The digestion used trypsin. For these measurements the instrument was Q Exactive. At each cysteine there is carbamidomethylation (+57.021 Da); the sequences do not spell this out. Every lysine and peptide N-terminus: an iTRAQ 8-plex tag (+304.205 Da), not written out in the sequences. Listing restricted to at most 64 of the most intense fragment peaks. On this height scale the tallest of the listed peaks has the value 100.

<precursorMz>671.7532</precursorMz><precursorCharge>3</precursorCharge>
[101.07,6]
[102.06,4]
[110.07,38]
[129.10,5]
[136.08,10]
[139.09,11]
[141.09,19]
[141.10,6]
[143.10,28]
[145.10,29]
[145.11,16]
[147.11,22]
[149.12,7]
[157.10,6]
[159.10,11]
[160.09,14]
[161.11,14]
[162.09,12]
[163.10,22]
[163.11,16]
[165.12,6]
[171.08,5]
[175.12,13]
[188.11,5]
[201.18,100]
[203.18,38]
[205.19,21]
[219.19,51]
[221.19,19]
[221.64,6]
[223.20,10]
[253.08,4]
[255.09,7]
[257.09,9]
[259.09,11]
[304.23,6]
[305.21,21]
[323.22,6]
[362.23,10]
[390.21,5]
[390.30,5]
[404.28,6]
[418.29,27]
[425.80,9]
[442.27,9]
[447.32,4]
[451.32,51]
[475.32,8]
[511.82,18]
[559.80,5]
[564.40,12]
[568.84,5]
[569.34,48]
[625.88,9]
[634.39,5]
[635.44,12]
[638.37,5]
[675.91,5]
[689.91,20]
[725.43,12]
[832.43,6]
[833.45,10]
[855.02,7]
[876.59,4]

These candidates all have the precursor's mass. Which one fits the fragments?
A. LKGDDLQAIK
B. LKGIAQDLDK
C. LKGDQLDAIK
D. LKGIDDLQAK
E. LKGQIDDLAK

Answer: A, LKGDDLQAIK.

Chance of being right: 99%
Peak assignments:
101.07 imm(Q)
305.21 whole tag
390.30 a1
418.29 b1
425.80 b2^2
451.32 y1
511.82 b4^2
564.40 y2
569.34 b5^2
625.88 b6^2
635.44 y3
689.91 b7^2
725.43 b8^2
876.59 y5